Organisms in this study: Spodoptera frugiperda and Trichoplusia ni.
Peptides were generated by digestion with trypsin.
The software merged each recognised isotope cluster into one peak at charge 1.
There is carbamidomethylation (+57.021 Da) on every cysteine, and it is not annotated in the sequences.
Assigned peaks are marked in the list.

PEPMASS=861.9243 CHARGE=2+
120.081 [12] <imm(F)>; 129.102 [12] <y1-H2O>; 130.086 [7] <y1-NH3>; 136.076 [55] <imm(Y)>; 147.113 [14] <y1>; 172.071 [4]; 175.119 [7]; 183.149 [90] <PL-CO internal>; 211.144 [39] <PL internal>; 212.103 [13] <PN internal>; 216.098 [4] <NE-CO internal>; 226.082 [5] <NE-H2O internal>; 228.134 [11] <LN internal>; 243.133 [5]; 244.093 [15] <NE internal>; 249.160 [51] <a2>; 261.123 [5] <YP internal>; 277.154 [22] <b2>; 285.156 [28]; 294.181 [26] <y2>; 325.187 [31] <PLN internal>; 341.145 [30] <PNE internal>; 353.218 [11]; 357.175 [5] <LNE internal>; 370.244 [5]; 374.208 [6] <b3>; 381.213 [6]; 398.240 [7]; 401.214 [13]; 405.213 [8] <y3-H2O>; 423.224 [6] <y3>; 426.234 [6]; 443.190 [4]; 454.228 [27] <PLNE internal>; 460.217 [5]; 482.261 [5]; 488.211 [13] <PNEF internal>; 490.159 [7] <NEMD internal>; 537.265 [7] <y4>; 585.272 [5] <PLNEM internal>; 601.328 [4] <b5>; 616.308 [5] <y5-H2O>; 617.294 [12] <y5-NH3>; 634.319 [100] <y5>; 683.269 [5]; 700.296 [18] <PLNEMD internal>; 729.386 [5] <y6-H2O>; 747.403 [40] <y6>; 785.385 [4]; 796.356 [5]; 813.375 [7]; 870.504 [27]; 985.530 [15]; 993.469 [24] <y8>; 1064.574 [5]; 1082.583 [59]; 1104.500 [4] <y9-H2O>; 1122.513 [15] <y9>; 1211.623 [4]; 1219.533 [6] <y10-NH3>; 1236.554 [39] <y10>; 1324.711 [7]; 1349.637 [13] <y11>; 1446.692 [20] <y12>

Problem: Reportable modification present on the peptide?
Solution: None.

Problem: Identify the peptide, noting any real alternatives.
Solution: IYPLNEMDLPNEFK
How sure: 99%

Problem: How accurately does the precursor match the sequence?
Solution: Against the calculated m/z of 861.9240, the error is +0.3 ppm.

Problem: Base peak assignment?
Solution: At m/z 634.319 the ion is y5, which denotes the last 5 residues (PNEFK), charge 1+.

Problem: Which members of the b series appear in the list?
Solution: b2, b3 and b5.

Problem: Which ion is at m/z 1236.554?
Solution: m/z: 1236.554 | Ion: y10 | Description: the last 10 residues (NEMDLPNEFK), charge 1+